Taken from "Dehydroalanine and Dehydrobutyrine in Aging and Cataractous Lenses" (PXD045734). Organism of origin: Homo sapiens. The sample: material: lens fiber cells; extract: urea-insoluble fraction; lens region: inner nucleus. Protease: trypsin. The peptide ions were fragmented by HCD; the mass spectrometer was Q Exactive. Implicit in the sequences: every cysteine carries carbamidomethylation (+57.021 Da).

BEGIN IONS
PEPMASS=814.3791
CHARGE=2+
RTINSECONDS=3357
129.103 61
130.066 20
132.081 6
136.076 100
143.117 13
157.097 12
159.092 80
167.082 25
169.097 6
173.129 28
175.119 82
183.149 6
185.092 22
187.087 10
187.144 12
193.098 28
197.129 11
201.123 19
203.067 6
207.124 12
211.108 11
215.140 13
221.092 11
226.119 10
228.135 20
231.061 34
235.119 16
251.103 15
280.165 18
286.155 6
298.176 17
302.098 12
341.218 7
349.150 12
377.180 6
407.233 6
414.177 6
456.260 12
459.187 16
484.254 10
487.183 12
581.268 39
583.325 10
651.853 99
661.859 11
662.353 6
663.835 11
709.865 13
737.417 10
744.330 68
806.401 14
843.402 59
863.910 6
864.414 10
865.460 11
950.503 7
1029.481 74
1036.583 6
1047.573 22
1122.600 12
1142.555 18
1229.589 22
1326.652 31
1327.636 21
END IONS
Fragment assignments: {"y1 +R": 175.119, "y3 +SD": 377.180, "y5 +GF": 581.268, "y6 +Y": 744.330, "y7 +V": 843.402, "y8 +W": 1029.481, "y9 +L": 1142.555, "y10 +S": 1229.589, "y11 +P": 1326.652, "y11 2+": 663.835, "b2 +DD": 231.061, "b3 +A": 302.098, "a2": 203.067, "PS-CO internal": 157.097, "PS-H2O internal": 167.082, "AP internal": 169.097, "SL-CO internal": 173.129, "PS internal": 185.092, "YG-CO internal": 193.098, "SL internal": 201.123, "YG internal": 221.092, "PSL-H2O internal": 280.165, "WV internal": 286.155, "PSL internal": 298.176, "PSLW internal": 484.254, "PSLWV internal": 583.325, "imm. Y": 136.076, "imm. W": 159.092}
Assignment: DDAPSLWVYGFSDR (confident)
Chemical formula: C74H102N18O24
Precursor error: +7.5 ppm
Bond coverage: 10 of 13
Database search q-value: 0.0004
Source protein: Beta-crystallin B1 (CRYBB1, P53674)
Organism: Homo sapiens
Specificity: one end was not made by the enzyme